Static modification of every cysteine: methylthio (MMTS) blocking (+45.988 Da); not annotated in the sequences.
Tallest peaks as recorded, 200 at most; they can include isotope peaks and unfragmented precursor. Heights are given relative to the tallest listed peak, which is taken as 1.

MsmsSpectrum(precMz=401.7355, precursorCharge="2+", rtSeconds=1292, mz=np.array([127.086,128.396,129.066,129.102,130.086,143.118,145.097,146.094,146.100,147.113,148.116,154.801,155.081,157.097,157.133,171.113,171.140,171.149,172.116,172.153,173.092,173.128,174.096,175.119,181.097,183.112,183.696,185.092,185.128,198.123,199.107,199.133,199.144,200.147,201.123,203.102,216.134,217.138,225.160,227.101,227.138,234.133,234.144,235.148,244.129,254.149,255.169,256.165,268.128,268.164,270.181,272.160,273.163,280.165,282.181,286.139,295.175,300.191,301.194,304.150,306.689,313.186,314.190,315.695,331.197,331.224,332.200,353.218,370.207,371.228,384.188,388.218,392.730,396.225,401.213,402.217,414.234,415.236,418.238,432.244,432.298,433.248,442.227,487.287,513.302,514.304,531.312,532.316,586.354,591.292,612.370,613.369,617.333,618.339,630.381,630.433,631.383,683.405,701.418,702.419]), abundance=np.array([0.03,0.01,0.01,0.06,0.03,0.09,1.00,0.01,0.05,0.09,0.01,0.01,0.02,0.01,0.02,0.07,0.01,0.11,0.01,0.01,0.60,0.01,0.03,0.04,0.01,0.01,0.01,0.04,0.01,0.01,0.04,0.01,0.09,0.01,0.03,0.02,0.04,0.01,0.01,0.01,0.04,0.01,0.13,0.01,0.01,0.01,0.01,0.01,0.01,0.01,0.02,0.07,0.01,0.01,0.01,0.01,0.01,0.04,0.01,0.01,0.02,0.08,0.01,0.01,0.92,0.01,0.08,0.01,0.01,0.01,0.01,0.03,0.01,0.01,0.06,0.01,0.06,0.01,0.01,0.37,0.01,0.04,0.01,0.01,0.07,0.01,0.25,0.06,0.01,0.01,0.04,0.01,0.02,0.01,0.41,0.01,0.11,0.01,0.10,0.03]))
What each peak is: 147.11 (y1 +K) | 234.14 (y2 +S) | 331.20 (y3 +P) | 432.24 (y4 +T) | 531.31 (y5 +V) | 630.38 (y6 +V) | 315.70 (y6^2) | 701.42 (y7 +A) | 173.09 (b2 +TA) | 272.16 (b3 +V) | 371.23 (b4 +V) | 129.10 (y1-18) | 130.09 (y1-17) | 216.13 (y2-18) | 313.19 (y3-18) | 414.23 (y4-18) | 513.30 (y5-18) | 612.37 (y6-18) | 306.69 (y6-18^2) | 683.41 (y7-18) | 155.08 (b2-18) | 254.15 (b3-18) | 353.22 (b4-18) | 145.10 (a2) | 392.73 (p-18^2) | 143.12 (internal-AV-28) | 157.10 (internal-PS-28) | 171.11 (internal-AV) | 171.15 (internal-VV-28) | 173.13 (internal-VT-28) | 181.10 (internal-TP-18) | 183.11 (internal-VT-18) | 185.09 (internal-PS) | 199.11 (internal-TP) | 199.14 (internal-VV) | 201.12 (internal-VT) | 268.13 (internal-TPS-18) | 270.18 (internal-AVV) | 282.18 (internal-VVT-18) | 286.14 (internal-TPS) | 300.19 (internal-VVT) | 146.10 (a2 isotope) | 148.12 (y1 isotope) | 172.12 (internal-AV isotope) | 172.15 (internal-VV-28 isotope) | 174.10 (b2 isotope) | 200.15 (internal-VV isotope) | 217.14 (y2-18 isotope) | 235.15 (y2 isotope) | 273.16 (b3 isotope) | 301.19 (internal-VVT isotope) | 314.19 (y3-18 isotope) | 332.20 (y3 isotope) | 415.24 (y4-18 isotope) | 433.25 (y4 isotope) | 514.30 (y5-18 isotope) | 532.32 (y5 isotope) | 613.37 (y6-18 isotope) | 631.38 (y6 isotope) | 702.42 (y7 isotope)
Top hit: TAVVTPSK
Estimated probability: 0.99
Formula: C35H63N9O12 | Theoretical neutral mass: 801.4596 Da | Bonds covered: 7 of 7 | Residues whose order the peaks leave open: none

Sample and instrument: The sample originates from Marchantia polymorpha. Digestion of the proteins employed trypsin. The mass spectrometer used was Orbitrap Exploris 480, with HCD as the fragmentation method.